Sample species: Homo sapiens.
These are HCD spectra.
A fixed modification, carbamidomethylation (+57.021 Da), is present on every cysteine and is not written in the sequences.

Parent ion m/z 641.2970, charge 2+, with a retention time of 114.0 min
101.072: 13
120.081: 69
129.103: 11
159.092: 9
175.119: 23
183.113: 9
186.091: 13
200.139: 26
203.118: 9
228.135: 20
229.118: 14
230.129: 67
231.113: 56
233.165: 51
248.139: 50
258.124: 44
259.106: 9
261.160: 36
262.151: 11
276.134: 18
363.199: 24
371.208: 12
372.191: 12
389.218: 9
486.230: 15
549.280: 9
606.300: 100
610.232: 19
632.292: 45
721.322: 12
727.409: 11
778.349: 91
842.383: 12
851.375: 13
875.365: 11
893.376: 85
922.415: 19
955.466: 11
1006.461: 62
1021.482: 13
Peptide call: QFLDGDGWTSR (0.99)
Elemental formula: C56H80N16O19 | Calculated mass: 1280.5786 Da | Explained intensity: 73% | Bond coverage: 9 of 10
Identified fragments: a1 101.072; Imm-F 120.081; Imm-W 159.092; y1 175.119; LD internal 229.118; FL-CO internal 233.165; a2 248.139; b2-H2O 258.124; b2-NH3 259.106; FL internal 261.160; y2 262.151; b2 276.134; y3 363.199; b3-H2O 371.208; b3-NH3 372.191; b3 389.218; b4-H2O 486.230; y4 549.280; y5 606.300; parent-H2O 2+ 632.292; y6 721.322; y7 778.349; y8-H2O 875.365; y8 893.376; y9 1006.461